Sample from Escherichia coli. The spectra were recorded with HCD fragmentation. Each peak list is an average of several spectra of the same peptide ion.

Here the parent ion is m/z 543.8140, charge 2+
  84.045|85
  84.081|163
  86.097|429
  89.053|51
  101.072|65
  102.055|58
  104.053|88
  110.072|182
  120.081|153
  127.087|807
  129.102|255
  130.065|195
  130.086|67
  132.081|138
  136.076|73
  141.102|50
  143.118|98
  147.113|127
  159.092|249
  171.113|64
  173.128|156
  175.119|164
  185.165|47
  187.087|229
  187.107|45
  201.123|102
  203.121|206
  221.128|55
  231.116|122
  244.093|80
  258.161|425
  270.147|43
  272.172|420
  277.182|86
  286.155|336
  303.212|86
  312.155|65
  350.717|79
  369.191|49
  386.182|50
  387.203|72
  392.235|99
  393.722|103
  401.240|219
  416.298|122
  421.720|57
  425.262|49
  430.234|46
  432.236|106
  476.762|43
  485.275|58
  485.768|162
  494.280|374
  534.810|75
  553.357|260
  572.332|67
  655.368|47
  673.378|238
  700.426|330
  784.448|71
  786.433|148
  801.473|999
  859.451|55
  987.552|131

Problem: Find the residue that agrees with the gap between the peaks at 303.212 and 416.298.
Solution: The two peaks differ by 113.086; this matches leucine or isoleucine (L/I), residue mass 113.084.

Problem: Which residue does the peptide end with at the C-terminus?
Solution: K, that is, lysine.

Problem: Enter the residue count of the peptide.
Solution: The peptide has 8 residues.

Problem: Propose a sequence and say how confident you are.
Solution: {"VWTFHLRK": 0.99}

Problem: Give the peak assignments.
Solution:
147.113	y1
303.212	y2
416.298	y3
553.357	y4
277.182	y4^2
700.426	y5
350.717	y5^2
801.473	y6
401.240	y6^2
987.552	y7
494.280	y7^2
286.155	b2
387.203	b3
129.102	y1-H2O
130.086	y1-NH3
784.448	y6-NH3
392.235	y6-H2O^2
485.275	y7-H2O^2
485.768	y7-NH3^2
369.191	b3-H2O
258.161	a2
534.810	p-H2O^2
386.182	internal TFH
84.081	K-NH3 immonium
86.097	L/I immonium
110.072	H immonium
120.081	F immonium
159.092	W immonium